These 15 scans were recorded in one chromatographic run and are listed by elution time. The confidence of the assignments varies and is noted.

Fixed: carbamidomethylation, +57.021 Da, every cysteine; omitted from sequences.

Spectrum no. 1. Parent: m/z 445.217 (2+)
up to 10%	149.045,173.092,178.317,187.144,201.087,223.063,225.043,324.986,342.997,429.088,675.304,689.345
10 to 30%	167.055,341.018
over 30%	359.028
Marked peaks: y7 689.345; a2 173.092; b2 201.087
Call: AEAVEGADK [possible]
Observed mass: 888.419 Da

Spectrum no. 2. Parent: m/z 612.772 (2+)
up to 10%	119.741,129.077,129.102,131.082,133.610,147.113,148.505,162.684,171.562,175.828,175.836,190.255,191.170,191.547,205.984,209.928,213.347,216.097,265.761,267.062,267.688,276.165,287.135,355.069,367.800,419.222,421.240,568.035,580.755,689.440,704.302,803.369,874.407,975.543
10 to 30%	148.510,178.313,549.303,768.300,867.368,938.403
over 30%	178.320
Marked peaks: y7 867.368; y6 768.300; y8 938.403; y8-CH4SO 874.407; y6-CH4SO 704.302; y7-CH4SO 803.369; y1-H2O 129.102; y1 147.113; b3 287.135; a2 131.082
Call: ASQAVM[+15.9949]QCGEK [probable]
Cleavages seen: 4 of 10; Observed mass: 1223.529 Da

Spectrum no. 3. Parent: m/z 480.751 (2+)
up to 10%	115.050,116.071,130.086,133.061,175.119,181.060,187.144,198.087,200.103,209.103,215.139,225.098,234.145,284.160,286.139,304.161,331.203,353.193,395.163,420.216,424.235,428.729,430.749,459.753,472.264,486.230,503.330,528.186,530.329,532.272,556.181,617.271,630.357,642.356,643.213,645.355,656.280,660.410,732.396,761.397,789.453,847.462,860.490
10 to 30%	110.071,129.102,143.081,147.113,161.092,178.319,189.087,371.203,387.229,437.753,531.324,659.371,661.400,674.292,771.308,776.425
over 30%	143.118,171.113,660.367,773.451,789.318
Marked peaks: y1-H2O 129.102; y1 147.113; y8 761.397; y1-NH3 130.086; b2 200.103; y7 630.357
Call: AQMAAAAQAK [probable]
Cleavages seen: 3 of 9; Observed mass: 959.487 Da
Probable second peptide in the scan: GLDGMDHSK (2+), giving b2 171.113; y2 234.145; b3 286.139; y3 371.203; y4 486.230; y5 617.271; y6 674.292; y7 789.318

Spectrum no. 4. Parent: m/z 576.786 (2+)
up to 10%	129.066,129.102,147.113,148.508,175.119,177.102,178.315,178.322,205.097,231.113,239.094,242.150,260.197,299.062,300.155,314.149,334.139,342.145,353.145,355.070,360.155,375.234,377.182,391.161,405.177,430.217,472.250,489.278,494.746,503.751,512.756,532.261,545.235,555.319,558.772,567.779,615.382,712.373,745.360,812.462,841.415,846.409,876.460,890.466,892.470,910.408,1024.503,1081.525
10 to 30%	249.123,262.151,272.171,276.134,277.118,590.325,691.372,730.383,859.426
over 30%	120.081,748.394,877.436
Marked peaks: y7 748.394; immonium F 120.081; y8 877.436; y5 590.325; y6 691.372; y8-H2O 859.426; b3 276.134; FE internal 277.118; FE-CO internal 249.123; y2 262.151; y7-H2O 730.383; y4 489.278; GF-CO internal 177.102; GF internal 205.097; GFE internal 334.139; y9 1024.503; y1 175.119; a4 377.182; y3 375.234; b4 405.177; y9-H2O^2 503.751; y10 1081.525; p-H2O^2 567.779; y9^2 512.756; b2 129.066; y10-H2O^2 532.261; b6-H2O 545.235; y8-H2O^2 430.217; y4-NH3 472.250; GFEG internal 391.161
Call: AGFEGTTNISR [confident]
Cleavages seen: 10 of 10; Observed mass: 1151.557 Da

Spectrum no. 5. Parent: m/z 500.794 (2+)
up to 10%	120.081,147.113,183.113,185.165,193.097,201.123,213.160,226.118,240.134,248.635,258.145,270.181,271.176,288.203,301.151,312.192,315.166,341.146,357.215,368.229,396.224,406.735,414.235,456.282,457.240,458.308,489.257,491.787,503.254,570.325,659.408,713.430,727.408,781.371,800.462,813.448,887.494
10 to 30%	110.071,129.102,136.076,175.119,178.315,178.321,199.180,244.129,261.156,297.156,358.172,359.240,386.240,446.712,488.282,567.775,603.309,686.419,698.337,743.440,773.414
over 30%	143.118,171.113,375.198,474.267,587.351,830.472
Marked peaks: a2 143.118; y5 587.351; y8 830.472; y4 474.267; b2 171.113; y3 375.198; y7 743.440; y2-NH3 244.129; y6 686.419; y1-H2O 129.102; a5 386.240; y2 261.156; b4-H2O 297.156; y3-NH3 358.172; b3 258.145; VL-CO internal 185.165; y1 147.113; LSGV internal 357.215; VL internal 213.160; b5-H2O 396.224; y5-NH3 570.325; b5 414.235; b4 315.166; y8-NH3 813.448; LS internal 201.123; p-H2O^2 491.787; y8-H2O^2 406.735; b3-H2O 240.134; y4-NH3 457.240; GVL internal 270.181; LS-H2O internal 183.113
Call: GLSGVLVNNK [confident]
Cleavages seen: 8 of 9; Observed mass: 999.573 Da
Probable second peptide in the scan: GRFEAHHGIEYTDEALR (4+), giving y1 175.119; y2 288.203; y3 359.240; y4 488.282; y5 603.309; b6 698.337

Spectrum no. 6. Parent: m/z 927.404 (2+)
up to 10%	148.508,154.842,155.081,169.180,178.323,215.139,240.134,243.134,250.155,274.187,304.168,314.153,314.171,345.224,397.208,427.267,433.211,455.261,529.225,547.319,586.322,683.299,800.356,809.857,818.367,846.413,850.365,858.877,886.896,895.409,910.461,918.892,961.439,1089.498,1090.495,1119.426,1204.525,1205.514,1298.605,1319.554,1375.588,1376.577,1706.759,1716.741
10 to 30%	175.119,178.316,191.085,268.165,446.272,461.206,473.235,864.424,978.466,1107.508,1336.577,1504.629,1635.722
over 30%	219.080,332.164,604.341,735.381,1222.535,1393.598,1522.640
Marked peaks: y13 1393.598; y14 1522.640; b3 332.164; b2 219.080; y6 604.341; y7 735.381; y11 1222.535; y9 978.466; y10 1107.508; y12 1336.577; a2 191.085; y8 864.424; y14-H2O 1504.629; y15 1635.722; y4 446.272; y1 175.119; b4 461.206; b3-CH4SO 268.165; y13-NH3 1376.577; y3 345.224; y2 274.187; b4-CH4SO 397.208; LE internal 243.134; y15^2 818.367; y5 547.319; a3 304.168; y10-H2O iso1 1090.495; p-NH3^2 918.892; y10-H2O 1089.498; y12-NH3 1319.554; y13-H2O 1375.588; b3-H2O 314.153; p-CH4SO^2 895.409; LE-CO internal 215.139; b2-CH4SO 155.081; y8-H2O 846.413; y9-NH3 961.439; a4 433.211; b10 1119.426; ALE internal 314.171; y16 1706.759; y15-NH3^2 809.857; y11-NH3 1205.514; b7-CH4SO 683.299; y11-H2O 1204.525
Call: M[+15.9949]ALEGNDENEMGTTAVR [confident]
Cleavages seen: 16 of 16; Observed mass: 1852.793 Da

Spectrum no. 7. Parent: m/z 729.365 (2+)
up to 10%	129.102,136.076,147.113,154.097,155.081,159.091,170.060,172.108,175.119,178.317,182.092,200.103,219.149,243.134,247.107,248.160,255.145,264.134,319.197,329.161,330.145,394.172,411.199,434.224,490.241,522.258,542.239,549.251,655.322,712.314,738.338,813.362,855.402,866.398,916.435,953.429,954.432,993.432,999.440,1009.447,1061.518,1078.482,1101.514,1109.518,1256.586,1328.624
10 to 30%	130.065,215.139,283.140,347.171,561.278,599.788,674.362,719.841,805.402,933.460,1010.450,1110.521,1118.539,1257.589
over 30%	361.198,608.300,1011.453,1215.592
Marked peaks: y10^2 608.300; y2 361.198; y10 1215.592; y6 805.402; y7 933.460; y4 561.278; y9 1118.539; y5 674.362; PGQ internal 283.140; a2 215.139; y10-NH3^2 599.788; PGQQ internal 411.199; b2 243.134; immonium W 159.091; PG internal 155.081; y1 175.119; y3 490.241; PGQQM internal 542.239; y8 1061.518; y8-H2O^2 522.258; PGQQMI internal 655.322; y7-NH3 916.435; y9-NH3 1101.514
Call: IEPGQQMIAEWR [confident]
Cleavages seen: 10 of 11; Observed mass: 1456.715 Da

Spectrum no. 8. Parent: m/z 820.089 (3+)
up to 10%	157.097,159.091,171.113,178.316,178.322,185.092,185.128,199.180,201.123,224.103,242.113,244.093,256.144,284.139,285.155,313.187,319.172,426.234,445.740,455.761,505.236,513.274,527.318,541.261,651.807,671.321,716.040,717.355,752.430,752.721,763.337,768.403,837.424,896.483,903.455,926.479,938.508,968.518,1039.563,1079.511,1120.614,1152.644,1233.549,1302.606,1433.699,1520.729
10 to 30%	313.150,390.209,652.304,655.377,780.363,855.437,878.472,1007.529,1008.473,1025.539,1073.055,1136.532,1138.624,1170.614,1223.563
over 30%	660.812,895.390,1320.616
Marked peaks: y13 1320.616; y13^2 660.812; y8 895.390; y12 1223.563; b10 1138.624; y7 780.363; y9 1008.473; b6 655.377; y11 1136.532; y6 652.304; y4 390.209; b9-H2O 1007.529; b9 1025.539; PSGA internal 313.150; y5 505.236; y10 1079.511; b2 171.113; b10-H2O 1120.614; y13-H2O 1302.606; PSGALD internal 541.261; PSGAL internal 426.234; b9^2 513.274; PSG internal 242.113; b8 938.508; DQ internal 244.093; y15 1520.729; y7-NH3 763.337; y3 319.172; PS internal 185.092; AL internal 185.128; immonium W 159.091; y14 1433.699; PSG-H2O internal 224.103; y14^2 717.355; y13-H2O^2 651.807; b5 527.318; PW internal 284.139; PS-CO internal 157.097; SL internal 201.123; PW-CO internal 256.144; b7 752.430
Call: AVLKDQPWSLPSGALDQFDASGR [probable]
Cleavages seen: 17 of 22; Observed mass: 2457.245 Da

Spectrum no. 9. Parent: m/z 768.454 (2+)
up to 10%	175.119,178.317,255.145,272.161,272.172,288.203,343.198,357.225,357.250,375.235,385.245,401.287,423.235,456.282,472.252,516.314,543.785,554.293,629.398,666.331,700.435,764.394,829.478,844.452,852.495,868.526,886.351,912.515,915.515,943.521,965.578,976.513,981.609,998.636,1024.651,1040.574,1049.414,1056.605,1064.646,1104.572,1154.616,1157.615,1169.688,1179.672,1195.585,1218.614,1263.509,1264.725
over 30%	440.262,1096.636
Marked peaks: y4 440.262; b10 1096.636; y2-NH3 255.145; y1 175.119; b12 1264.725; y8 852.495; b4 472.252; y9 965.578; y11 1179.672; y4-NH3 423.235; b3 357.225; y10 1064.646; y2 272.172; b9 981.609; b5-NH3 554.293; b8 868.526
Call: SLRDVIAILDPAPR [probable]
Cleavages seen: 9 of 13; Observed mass: 1534.893 Da
Probable second peptide in the scan: TGLIAGSGGASTLNQM[+15.9949]EALDILR (3+), giving b3 272.161; y2 288.203; b4 385.245; y3 401.287; b5 456.282; y4 516.314; y5 629.398; y6 700.435; y7 829.478; y8 976.513; y9 1104.572; y10 1218.614

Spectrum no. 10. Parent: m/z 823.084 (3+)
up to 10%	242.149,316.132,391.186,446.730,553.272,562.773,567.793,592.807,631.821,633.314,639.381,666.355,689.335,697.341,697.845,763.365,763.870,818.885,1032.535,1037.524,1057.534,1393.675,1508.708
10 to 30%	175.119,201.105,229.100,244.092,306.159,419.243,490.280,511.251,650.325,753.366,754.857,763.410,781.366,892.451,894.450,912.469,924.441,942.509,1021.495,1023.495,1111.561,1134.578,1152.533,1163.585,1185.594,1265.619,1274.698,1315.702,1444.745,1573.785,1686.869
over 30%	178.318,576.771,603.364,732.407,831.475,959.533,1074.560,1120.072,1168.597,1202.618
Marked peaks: y6 732.407; y9 1074.560; y7 831.475; y10 1202.618; y5 603.364; b11^2 576.771; y8 959.533; y21^2 1168.597; y20^2 1120.072; b11 1152.533; y4 490.280; y13 1573.785; b12 1265.619; y10-NH3 1185.594; b14^2 754.857; y12 1444.745; y3 419.243; y11 1315.702; y8-NH3 942.509; y15^2 912.469; b8 781.366; y1 175.119; y2 306.159; a8 753.366; b9 894.450; QD internal 244.092; y14 1686.869; a2 201.105; b10 1023.495; y20-NH3^2 1111.561; b2 229.100; b13^2 iso1 697.845; b15^2 818.885; b8^2 391.186; b3 316.132; b14 1508.708; y9-NH3 1057.534; b12^2 633.314; b13 1393.675; b13^2 697.341; y10-H2O^2 592.807; IQ internal 242.149
Call: MPSGGTIHIEEIQDQVELALMR [confident]
Cleavages seen: 18 of 21; Observed mass: 2466.230 Da

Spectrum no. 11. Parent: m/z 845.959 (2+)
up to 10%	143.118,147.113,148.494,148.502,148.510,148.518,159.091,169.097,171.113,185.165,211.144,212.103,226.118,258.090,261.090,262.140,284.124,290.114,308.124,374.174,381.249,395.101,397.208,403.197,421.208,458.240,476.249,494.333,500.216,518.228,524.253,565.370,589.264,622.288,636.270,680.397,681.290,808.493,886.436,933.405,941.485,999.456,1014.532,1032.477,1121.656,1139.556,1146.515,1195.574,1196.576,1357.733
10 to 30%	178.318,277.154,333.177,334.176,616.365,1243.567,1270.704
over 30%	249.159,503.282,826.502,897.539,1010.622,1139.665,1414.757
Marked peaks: y8 826.502; y9 897.539; a2 249.159; y10 1010.622; y11 1139.665; y5 503.282; y14 1414.757; y12 1270.704; b2 277.154; y6 616.365; b3 334.176; y3 333.177; y13 1357.733; YGS internal 308.124; PLIGLA internal 565.370; IG-CO internal 143.118; b4-H2O 403.197; b6 681.290; b4 421.208; MEL internal 374.174; PLIGL internal 494.333; ME internal 261.090; y11-H2O 1121.656; y2 262.140; y1 147.113; y8-H2O 808.493; PL internal 211.144; PLIG internal 381.249; IG internal 171.113; YGS-H2O internal 290.114; AP internal 169.097
Call: LYGSMELAPLIGLADK [confident]
Cleavages seen: 12 of 15; Observed mass: 1689.903 Da

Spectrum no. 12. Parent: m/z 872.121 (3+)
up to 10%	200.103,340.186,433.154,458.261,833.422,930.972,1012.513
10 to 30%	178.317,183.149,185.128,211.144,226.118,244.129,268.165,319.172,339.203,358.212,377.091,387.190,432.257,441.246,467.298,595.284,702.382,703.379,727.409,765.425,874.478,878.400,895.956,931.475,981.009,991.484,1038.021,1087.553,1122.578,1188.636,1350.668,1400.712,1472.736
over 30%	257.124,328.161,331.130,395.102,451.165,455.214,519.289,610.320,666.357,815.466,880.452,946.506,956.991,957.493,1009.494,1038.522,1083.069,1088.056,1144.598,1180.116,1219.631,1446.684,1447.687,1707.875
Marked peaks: b4 328.161; b3 257.124; y5 703.379; y18^2 1087.553; b5 441.246; y3-NH3 387.190; y17^2 1038.021; y15^2 930.972
Call: GAQAIVDVASWQRPAVFDWLQEK [probable]
Cleavages seen: 6 of 22; Observed mass: 2613.341 Da

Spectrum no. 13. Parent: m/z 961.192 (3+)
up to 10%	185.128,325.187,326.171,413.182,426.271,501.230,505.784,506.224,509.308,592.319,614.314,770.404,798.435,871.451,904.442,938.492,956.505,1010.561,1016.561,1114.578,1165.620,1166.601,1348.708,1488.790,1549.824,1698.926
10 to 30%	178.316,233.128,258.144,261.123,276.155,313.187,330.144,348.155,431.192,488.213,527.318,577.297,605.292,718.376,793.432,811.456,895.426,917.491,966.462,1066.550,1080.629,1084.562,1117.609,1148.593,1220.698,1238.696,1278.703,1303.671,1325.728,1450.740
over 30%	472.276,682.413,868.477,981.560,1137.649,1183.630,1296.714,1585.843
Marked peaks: y8 868.477; y4 472.276; y6 682.413; y15 1585.843; y9 981.560; b12 1183.630; y11 1137.649; b13 1296.714; b11 1084.562; b3 313.187; PY-CO internal 233.128; y15^2 793.432; y13 1325.728; PYSTGV internal 605.292; y12 1238.696; b11-H2O 1066.550; PYS internal 348.155; y7 811.456; PY internal 261.123; y10 1080.629; b13-H2O 1278.703; b5 527.318; PYS-H2O internal 330.144; y2 276.155; y12-H2O 1220.698; y2-H2O 258.144; b12-H2O 1165.620; b12-NH3 1166.601; b8 798.435; b4 426.271; b2 185.128; y14 1488.790; b10-H2O 938.492; PYSTG internal 506.224; b5-H2O 509.308; b10 956.505; PVE internal 326.171; y16 1698.926
Call: LAQLTGVDASQVLPYSTGVIGEPLPVEK [confident]
Cleavages seen: 20 of 27; Observed mass: 2880.554 Da

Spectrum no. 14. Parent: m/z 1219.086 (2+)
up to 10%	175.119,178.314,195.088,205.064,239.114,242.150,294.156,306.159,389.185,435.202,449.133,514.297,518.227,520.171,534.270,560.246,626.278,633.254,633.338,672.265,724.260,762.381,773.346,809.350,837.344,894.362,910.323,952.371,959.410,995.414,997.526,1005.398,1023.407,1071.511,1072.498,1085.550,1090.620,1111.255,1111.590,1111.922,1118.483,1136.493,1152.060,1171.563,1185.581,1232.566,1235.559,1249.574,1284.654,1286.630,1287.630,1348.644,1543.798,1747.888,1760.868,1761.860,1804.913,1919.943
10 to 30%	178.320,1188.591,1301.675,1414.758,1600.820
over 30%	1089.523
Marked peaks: y9 1089.523; y11 1301.675; y10 1188.591; y14 1600.820; y12 1414.758; b10 1023.407; b11 1136.493; y13 1543.798; y16 1804.913; b12-CH4SO 1185.581; b10-H2O 1005.398; y15 1747.888; y9-NH3 1072.498; y2 306.159; y6 762.381; b13 1348.644; b12 1249.574; b8 837.344; b10-CH4SO 959.410; y5 633.338; y4 534.270; b11-H2O 1118.483; y17 1919.943; y1 175.119; b6 633.254; b8-CH4SO 773.346; y3 435.202; GM[+15.9949]ED internal 449.133; a8 809.350; a10 995.414; y11-NH3 1284.654; y10-NH3 1171.563; b7-H2O 672.265; GM[+15.9949] internal 205.064; y9-H2O 1071.511; b3 242.150; b4 389.185; b7-CH4SO 626.278; b5 518.227; b9 894.362
Call: LAGM[+15.9949]EDGFGEILVPTEEVVEMR [confident]
Cleavages seen: 17 of 21; Observed mass: 2436.157 Da

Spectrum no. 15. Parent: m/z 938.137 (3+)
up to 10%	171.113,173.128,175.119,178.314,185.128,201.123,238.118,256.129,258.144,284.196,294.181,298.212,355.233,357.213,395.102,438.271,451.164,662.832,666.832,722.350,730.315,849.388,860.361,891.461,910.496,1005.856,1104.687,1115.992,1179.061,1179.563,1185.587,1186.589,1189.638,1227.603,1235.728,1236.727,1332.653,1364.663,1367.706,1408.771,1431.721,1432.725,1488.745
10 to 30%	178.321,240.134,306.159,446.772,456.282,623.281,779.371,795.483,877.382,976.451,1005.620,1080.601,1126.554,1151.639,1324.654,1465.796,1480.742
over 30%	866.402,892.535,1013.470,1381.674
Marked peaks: y13 1381.674; y9 1013.470; y8 866.402; y7 779.371; b4 456.282; y2 306.159; y12 1324.654; y5 623.281; y10 1126.554; y14 1480.742; GVT-H2O internal 240.134; b13 iso1 1432.725; b12 1332.653; b13 1431.721; b11 iso1 1186.589; GVT internal 258.144; y22^2 iso1 1179.563; b11 1185.587; y11 1227.603; a2 201.123; b3 357.213; y1 175.119; GPT internal 256.129; b12^2 666.832; b17-H2O^2 891.461; b14 1488.745; y12^2 662.832; y6 722.350; b4-H2O 438.271; GPT-H2O internal 238.118; y22^2 1179.061
Call: DIKVPGFEQGNFVGPTLFSGVTTDMR [confident]
Cleavages seen: 15 of 25; Observed mass: 2811.389 Da

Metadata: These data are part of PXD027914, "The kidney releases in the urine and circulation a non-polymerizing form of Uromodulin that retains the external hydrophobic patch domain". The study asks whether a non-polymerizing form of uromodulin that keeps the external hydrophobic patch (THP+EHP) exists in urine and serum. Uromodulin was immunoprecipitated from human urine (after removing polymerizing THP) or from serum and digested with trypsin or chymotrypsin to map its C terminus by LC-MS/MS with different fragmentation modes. Experimental condition: organism: Homo sapiens; method: Orbitrap Fusion Lumos, trypsin digest, EThcD. Proteins were cut into peptides with trypsin. Fragmentation type: HCD.